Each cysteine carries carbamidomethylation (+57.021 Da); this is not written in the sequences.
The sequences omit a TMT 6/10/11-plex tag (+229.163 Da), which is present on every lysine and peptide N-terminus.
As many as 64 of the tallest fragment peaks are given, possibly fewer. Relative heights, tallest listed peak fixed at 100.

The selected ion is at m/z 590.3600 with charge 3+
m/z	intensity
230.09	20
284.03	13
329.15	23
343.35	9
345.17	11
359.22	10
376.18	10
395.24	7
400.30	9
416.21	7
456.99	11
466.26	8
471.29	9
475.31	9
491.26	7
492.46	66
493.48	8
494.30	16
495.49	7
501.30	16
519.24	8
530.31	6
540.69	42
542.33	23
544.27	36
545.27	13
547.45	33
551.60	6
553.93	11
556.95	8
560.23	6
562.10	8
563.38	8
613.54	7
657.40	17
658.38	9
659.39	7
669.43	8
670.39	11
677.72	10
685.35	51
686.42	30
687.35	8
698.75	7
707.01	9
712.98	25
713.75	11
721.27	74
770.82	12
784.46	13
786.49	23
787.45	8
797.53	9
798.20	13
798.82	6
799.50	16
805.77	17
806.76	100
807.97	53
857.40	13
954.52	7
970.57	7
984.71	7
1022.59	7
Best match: DAQIEALLKPGR, probability 99%
Bond coverage: 10 of 11 | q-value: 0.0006 | Residues the ladder does not order: P10-G11
Matched peaks:
mz,ion
329.15,y3
686.42,y4
799.50,y5
400.30,y5++
456.99,y6++
492.46,y7++
556.95,y8++
613.54,y9++
677.72,y10++
712.98,y11++
345.17,b1
416.21,b2
544.27,b3
657.40,b4
786.49,b5
857.40,b6
970.57,b7
542.33,b8++
721.27,b9++
798.20,b11++
669.43,y4-NH3
545.27,b3 iso1
658.38,b4 iso1
687.35,y4 iso1
787.45,b5 iso1

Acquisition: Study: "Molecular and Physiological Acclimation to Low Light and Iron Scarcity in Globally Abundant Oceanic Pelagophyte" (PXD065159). Organism: Pelagomonas calceolata. Sample details: strain: CCMP1756; material: cells; medium: Aquil synthetic seawater; mixed conditions: iron replete, deplete and resupply at high and low light, day and night, plus pooled reference; fraction: 4. Protein cleavage by trypsin. Mass spectrometer LTQ Orbitrap Velos, fragmentation CID. Expect fragment mass errors of up to 0.5 m/z.